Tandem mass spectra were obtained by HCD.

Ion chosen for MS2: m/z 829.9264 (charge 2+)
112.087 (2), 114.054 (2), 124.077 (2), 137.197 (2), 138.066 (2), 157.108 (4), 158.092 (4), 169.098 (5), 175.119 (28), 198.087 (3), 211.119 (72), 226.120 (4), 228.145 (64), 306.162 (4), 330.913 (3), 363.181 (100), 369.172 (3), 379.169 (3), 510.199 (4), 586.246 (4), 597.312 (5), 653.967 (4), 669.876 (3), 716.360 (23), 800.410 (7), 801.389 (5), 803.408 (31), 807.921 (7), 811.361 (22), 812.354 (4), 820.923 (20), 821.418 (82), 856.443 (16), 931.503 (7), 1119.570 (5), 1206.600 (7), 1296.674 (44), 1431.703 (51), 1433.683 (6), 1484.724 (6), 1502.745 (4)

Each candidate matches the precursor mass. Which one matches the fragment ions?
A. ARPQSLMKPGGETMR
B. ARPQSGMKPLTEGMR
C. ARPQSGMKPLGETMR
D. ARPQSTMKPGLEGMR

B, peptide ARPQSGMKPLTEGMR.

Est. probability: 99%
Peaks accounted for: 112.087 imm(R-NH3), 157.108 y1-H2O, 158.092 y1-NH3, 175.119 y1, 211.119 b2-NH3, 226.120 PQ internal, 228.145 b2, 306.162 y2, 363.181 y3, 597.312 b6, 716.360 y13 2+, 803.408 y7, 820.923 p-H2O 2+, 821.418 p-NH3 2+, 856.443 b8, 931.503 y8, 1119.570 y10, 1206.600 y11, 1296.674 b12, 1431.703 y13, 1484.724 b14